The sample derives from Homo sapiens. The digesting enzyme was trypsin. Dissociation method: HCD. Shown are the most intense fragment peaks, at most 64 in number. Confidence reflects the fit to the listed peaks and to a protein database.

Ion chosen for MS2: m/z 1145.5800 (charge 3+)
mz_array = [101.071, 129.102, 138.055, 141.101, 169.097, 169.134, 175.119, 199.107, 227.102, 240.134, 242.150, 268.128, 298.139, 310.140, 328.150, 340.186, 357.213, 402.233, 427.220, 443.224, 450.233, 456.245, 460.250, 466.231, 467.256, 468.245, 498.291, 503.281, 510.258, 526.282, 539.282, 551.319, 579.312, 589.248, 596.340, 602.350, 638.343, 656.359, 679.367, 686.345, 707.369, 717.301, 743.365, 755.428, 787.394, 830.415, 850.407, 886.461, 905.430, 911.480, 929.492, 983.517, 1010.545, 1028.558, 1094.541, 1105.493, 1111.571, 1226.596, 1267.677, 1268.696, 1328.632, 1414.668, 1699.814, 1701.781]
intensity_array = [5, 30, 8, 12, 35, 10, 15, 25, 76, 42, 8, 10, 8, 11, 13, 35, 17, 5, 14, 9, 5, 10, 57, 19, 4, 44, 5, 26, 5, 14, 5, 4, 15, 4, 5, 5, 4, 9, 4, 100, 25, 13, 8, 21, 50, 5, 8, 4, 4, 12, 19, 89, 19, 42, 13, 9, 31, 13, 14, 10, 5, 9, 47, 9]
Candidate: SSVKTPETVVPAAPELQ[Deamidated]PSTSTDQPVTPEPTSR
Posterior probability: 85%
Other possibilities: SSVKTPETVVPAAPELQPSTSTDQPVTPEPTSR isolated at M+1, 15%
The extra dalton could be deamidation or an isotope peak.
Chemical formula: C147H240N38O56
Monoisotopic mass: 3433.7100 Da
Explained intensity: 76%
Protein match: Mediator of DNA damage checkpoint protein 1 (MDC1, Q14676)
Neutral mass: 3433.718 Da
Stretches of unproven order: S1-K4, P6-T8, P11-A13, P14-Q17, P18-T20, S21-T22, P28-E29, P30-S32
Peak assignments (top candidate): imm. Q = 101.071, internal PA-CO = 141.101, internal PA = 169.097, y1 = 175.119, internal TP = 199.107, internal PE = 227.102, internal PAA = 240.134, internal APE = 298.139, internal TPE-H2O = 310.140, internal TPE = 328.150, internal PEL = 340.186, b4 = 402.233, internal PETV = 427.220, y4-NH3 = 443.224, b9-H2O 2+ = 456.245, y4 = 460.250, internal PAAPE = 466.231, b5 = 503.281, internal PETVV = 526.282, internal PAAPEL = 579.312, internal PSTSTD = 589.248, y6 = 686.345, y7 = 787.394, b8 = 830.415, y16 2+ = 850.407, y8 = 886.461, b9-H2O = 911.480, b9 = 929.492, y9 = 983.517, b10-H2O = 1010.545, b10 = 1028.558, y10-NH3 = 1094.541, y10 = 1111.571, y11 = 1226.596, b13 = 1267.677, y13 = 1414.668, y16 = 1699.814